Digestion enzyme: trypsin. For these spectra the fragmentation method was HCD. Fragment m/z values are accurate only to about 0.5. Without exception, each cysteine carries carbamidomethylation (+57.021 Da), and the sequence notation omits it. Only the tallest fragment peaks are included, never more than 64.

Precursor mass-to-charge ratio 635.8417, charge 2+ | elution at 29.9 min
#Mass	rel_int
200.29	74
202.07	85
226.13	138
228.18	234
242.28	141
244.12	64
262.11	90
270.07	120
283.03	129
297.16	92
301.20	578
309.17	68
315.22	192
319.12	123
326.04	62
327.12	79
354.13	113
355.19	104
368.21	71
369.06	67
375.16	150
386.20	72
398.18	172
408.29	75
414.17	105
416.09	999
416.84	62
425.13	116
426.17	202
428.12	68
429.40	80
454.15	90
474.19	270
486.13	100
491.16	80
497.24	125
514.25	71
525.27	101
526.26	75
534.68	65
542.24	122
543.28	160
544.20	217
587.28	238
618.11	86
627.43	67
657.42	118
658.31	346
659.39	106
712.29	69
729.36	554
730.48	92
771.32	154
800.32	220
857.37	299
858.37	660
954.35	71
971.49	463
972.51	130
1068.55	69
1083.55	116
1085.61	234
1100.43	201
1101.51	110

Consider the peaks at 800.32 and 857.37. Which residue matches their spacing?
Observed difference: 57.05. Matching residue: glycine (G). Residue mass: 57.02.

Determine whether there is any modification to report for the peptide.
Modifications to report: none.

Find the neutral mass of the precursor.
That works out to 1269.669 Da: (m/z − 1.00728) × 2.

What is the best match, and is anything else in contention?
1) AVENGAAAIVAER (very high, 99%)

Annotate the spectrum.
375.16: y3, 386.20: a4, 414.17: b4, 429.40: y9(2+), 454.15: b5-NH3, 474.19: y4, 486.13: y10(2+), 514.25: a6, 542.24: b6, 587.28: y5, 658.31: y6, 659.39: y6 iso1, 712.29: y7-NH3, 729.36: y7, 730.48: y7 iso1, 800.32: y8, 857.37: y9, 954.35: y10-NH3, 971.49: y10, 972.51: y10 iso1, 1068.55: a12, 1100.43: y11, 1101.51: y11 iso1

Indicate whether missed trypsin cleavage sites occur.
None.

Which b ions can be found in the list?
b4 and b6.

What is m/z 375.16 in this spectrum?
m/z 375.16, ion y3, the last 3 residues (AER), charge 1+.